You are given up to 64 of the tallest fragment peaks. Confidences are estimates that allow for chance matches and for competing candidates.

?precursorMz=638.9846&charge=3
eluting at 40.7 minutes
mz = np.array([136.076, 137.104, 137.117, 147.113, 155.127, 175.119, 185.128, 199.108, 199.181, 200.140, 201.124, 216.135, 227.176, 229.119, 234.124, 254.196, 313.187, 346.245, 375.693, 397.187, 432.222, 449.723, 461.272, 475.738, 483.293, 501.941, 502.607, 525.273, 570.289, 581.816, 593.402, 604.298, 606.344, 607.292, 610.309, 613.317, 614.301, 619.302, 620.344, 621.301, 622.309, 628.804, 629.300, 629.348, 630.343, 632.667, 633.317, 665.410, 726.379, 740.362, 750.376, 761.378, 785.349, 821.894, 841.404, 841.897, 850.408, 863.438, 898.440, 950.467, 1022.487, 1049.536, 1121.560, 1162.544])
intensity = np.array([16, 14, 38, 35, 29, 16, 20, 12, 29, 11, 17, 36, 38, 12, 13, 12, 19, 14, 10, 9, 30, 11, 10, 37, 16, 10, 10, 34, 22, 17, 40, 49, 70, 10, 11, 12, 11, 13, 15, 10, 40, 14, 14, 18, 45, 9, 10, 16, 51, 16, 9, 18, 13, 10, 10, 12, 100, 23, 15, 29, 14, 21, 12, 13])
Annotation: 147.113 (y1 +K) | 346.245 (y3 +AK) | 461.272 (y4 +D) | 761.378 (y7 +NAD) | 898.440 (y8 +H) | 449.723 (y8^2) | 1162.544 (y10 +TY) | 740.362 (y13^2 +GFI) | 821.894 (y14^2 +Y) | 850.408 (y15^2 +G) | 216.135 (b2 +SK) | 785.349 (b14^2) | 841.404 (y15-H2O^2) | 841.897 (y15-NH3^2) | 199.108 (b2-NH3) | 525.273 (int(FITY)) | 136.076 (imm. Y)
Possible sequences:
* SKGYGFITYHNADDAKK (high)
Formula: C86H127N23O27
Backbone bonds with an ion: 9 of 16
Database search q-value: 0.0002
Taxon: Drosophila melanogaster
Measured neutral mass: 1913.932 Da
Residues whose order the peaks leave open: S1-K2, G5-I7, T8-Y9, N11-D13, A15-K16

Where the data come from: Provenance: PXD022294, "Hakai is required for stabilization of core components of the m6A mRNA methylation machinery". Origin (species): Drosophila melanogaster. Sample conditions: strain: S2R+; material: cells; silac mix: Hakai knockdown (heavy) vs lacZ control knockdown (light), forward. The proteins underwent trypsin digestion. MS2 spectra: HCD, acquired on Q Exactive Plus.